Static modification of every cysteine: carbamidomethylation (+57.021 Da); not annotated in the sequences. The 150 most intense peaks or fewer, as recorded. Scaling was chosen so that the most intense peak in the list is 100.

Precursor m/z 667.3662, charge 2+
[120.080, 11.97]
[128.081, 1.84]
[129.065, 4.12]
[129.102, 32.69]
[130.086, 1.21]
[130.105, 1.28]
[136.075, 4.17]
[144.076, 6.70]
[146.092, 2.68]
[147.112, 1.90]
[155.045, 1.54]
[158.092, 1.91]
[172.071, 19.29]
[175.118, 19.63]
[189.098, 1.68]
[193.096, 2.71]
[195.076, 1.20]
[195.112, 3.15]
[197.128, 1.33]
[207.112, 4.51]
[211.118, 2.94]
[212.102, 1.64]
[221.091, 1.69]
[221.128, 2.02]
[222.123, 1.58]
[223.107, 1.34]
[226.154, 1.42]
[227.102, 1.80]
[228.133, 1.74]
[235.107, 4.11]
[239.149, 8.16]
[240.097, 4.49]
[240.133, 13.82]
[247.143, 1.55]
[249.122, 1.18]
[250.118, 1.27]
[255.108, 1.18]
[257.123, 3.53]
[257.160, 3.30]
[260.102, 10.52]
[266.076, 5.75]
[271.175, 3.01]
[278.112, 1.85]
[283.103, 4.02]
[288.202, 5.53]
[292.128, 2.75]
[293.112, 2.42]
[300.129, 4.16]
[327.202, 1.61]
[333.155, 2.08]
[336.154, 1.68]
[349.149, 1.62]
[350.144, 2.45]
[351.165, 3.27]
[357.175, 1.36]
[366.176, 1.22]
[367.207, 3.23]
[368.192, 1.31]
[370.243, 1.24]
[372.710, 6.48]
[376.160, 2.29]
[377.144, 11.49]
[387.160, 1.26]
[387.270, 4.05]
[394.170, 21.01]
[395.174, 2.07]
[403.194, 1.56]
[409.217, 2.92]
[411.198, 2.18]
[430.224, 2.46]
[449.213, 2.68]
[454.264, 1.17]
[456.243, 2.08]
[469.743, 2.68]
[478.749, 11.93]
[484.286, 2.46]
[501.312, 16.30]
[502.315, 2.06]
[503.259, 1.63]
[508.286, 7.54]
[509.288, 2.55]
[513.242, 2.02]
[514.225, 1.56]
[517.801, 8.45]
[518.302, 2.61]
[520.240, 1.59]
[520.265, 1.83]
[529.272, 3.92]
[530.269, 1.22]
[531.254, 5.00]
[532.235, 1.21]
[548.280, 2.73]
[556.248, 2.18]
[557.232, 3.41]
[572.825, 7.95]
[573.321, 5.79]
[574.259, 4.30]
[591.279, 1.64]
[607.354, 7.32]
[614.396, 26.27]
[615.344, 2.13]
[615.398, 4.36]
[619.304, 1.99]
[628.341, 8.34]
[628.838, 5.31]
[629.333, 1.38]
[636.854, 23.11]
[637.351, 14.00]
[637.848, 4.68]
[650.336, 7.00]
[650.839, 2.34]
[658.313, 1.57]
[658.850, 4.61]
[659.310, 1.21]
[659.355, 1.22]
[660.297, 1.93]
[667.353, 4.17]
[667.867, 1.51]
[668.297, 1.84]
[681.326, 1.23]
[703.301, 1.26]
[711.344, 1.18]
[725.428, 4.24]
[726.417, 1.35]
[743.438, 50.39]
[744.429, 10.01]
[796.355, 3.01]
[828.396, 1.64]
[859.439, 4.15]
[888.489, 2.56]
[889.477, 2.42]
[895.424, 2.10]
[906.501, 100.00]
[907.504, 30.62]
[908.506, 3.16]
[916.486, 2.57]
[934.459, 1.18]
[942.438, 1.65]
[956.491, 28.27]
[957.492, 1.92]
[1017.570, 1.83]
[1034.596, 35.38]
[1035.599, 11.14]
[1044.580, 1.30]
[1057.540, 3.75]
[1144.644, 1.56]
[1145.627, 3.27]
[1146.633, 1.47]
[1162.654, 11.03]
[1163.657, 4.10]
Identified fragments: y7 = 906.501 | y6 = 743.438 | y8 = 1034.596 | y7 isotope = 907.504 | y5 = 614.396 | y1 = 175.118 | b1 = 172.071 | y4 = 501.312 | y8 isotope = 1035.599 | y9 = 1162.654 | y8^2 = 517.801 | y9-18^2 = 572.825 | a1 = 144.076 | y2 = 288.202 | p-17^2 = 658.850 | y5 isotope = 615.398 | b4-17 = 574.259 | y6-18 = 725.428 | immonium Y = 136.075 | b2 = 300.129 | y9 isotope = 1163.657 | y3 = 387.270 | b2-17 = 283.103 | internal QK = 257.160 | y9-17 = 1145.627 | y7 2nd isotope = 908.506 | y2-17 = 271.175 | y8^2 isotope = 518.302 | y7-18 = 888.489 | y4-17 = 484.286 | internal YE = 293.112 | y7-17 = 889.477 | b3-17 = 411.198 | internal EINV = 456.243 | y4 isotope = 502.315 | y1-17 = 158.092 | y8-17 = 1017.570 | internal IN = 228.133 | internal INV = 327.202 | internal YEIN = 520.240 | y9-18 = 1144.644 | y9-17 isotope = 1146.633 | internal EIN = 357.175 | y6-17 = 726.417 | b5-17 = 703.301 | y3-17 = 370.243 | p-17^2 isotope = 659.355
ID: [Carbamyl]-QQKYEINVLR
Probability: 99%
Modified residues: carbamylation on the N-terminus | Mass error: +2.1 ppm | Matched intensity: 50% | Precursor neutral mass: 1332.718 Da | Residues the ladder does not order: none

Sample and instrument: The sample is from Homo sapiens. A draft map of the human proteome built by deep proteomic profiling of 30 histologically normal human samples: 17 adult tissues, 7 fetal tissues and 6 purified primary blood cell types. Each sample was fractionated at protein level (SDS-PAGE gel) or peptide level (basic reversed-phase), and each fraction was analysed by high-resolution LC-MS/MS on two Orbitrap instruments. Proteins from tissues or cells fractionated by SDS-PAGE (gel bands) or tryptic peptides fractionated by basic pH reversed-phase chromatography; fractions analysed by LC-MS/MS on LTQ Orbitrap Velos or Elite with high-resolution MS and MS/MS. Sample details: clinical group: histologically normal; time: fetal; material: heart; extract: basic reversed-phase peptide fractionation; method: basic reversed-phase fractionation, LTQ Orbitrap Elite; fraction: 18. enzyme=trypsin. Fragmented by HCD.